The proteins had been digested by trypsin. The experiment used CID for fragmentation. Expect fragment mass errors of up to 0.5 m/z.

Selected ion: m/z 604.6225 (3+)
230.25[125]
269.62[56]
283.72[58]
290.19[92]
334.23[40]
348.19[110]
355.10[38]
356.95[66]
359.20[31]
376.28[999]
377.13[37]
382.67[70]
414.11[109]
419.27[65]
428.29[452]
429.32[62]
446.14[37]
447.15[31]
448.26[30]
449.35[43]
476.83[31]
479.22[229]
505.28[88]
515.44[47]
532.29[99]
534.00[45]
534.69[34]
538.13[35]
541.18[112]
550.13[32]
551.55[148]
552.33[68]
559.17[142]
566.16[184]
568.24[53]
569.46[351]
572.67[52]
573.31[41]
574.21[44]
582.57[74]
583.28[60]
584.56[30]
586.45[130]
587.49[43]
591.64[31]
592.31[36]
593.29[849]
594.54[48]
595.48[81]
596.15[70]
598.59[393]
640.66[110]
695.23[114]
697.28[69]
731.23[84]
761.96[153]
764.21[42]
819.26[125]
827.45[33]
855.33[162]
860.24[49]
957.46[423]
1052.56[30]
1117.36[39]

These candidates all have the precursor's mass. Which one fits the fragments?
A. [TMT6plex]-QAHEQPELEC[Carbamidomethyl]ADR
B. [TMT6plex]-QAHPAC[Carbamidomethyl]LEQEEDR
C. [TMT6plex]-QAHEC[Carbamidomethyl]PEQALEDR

Candidate C. The counts of b and y ions that match are 11 for A, 8 for B and 22 for C.

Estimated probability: 99%
Ion assignments:
| m/z | ion |
|---|---|
| 428.29 | b5^2 |
| 957.46 | y8 |
| 598.59 | precursor-H2O^3 |
| 479.22 | y8^2 |
| 566.16 | b3 |
| 855.33 | b5 |
| 761.96 | b11^2 |
| 559.17 | y9^2 |
| 819.26 | b12^2 |
| 695.23 | b4 |
| 541.18 | b7^2 |
| 640.66 | b9^2 |
| 348.19 | b4^2 |
| 532.29 | y4 |
| 290.19 | y2 |
| 731.23 | y6 |
| 697.28 | b10^2 |
| 419.27 | y3 |
| 283.72 | b3^2 |
| 860.24 | y7 |
| 1117.36 | y9 |
| 476.83 | b6^2 |